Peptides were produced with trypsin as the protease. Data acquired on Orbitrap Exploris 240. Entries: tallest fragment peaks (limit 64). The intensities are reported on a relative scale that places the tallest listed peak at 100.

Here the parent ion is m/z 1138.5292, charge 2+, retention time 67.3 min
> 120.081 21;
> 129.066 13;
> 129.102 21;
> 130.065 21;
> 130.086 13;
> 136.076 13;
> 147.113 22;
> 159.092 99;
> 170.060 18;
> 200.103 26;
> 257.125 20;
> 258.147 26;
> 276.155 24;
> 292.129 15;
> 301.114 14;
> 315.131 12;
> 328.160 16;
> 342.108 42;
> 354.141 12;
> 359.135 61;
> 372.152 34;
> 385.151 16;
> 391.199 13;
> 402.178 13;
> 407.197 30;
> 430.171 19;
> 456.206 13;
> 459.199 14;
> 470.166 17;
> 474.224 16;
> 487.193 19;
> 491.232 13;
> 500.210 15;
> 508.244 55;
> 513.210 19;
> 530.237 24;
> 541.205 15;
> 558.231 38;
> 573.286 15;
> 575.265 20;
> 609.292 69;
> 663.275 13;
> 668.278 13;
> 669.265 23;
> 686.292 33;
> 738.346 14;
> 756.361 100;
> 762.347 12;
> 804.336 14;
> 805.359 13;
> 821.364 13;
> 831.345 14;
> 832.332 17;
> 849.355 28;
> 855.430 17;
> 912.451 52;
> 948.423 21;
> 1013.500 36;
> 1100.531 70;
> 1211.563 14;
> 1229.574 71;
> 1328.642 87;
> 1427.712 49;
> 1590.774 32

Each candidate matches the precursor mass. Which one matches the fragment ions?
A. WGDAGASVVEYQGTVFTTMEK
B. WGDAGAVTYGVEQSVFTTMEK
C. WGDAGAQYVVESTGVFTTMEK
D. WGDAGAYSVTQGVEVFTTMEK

Answer: C
Matched b and y ion counts: 12 for A, 11 for B, 21 for C and 11 for D.

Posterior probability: 0.99
Assignments: 147.113 (y1 +K) | 276.155 (y2 +E) | 407.197 (y3 +M) | 508.244 (y4 +T) | 609.292 (y5 +T) | 756.361 (y6 +F) | 855.430 (y7 +V) | 912.451 (y8 +G) | 1013.500 (y9 +T) | 1100.531 (y10 +S) | 1229.574 (y11 +E) | 1328.642 (y12 +V) | 1427.712 (y13 +V) | 1590.774 (y14 +Y) | 359.135 (b3 +WGD) | 430.171 (b4 +A) | 487.193 (b5 +G) | 558.231 (b6 +A) | 686.292 (b7 +Q) | 849.355 (b8 +Y) | 948.423 (b9 +V) | 129.102 (y1-18) | 130.086 (y1-17) | 258.147 (y2-18) | 738.346 (y6-18) | 1211.563 (y11-18) | 668.278 (b7-18) | 669.265 (b7-17) | 831.345 (b8-18) | 832.332 (b8-17) | 402.178 (a4) | 459.199 (a5) | 530.237 (a6) | 821.364 (a8) | 129.066 (int(AG)) | 200.103 (int(AQ)) | 257.125 (int(GAQ)) | 292.129 (int(QY)) | 301.114 (int(GDAG)) | 315.131 (int(DAGA)) | 328.160 (int(AGAQ)) | 391.199 (int(QYV)) | 120.081 (imm(F)) | 136.076 (imm(Y)) | 159.092 (imm(W))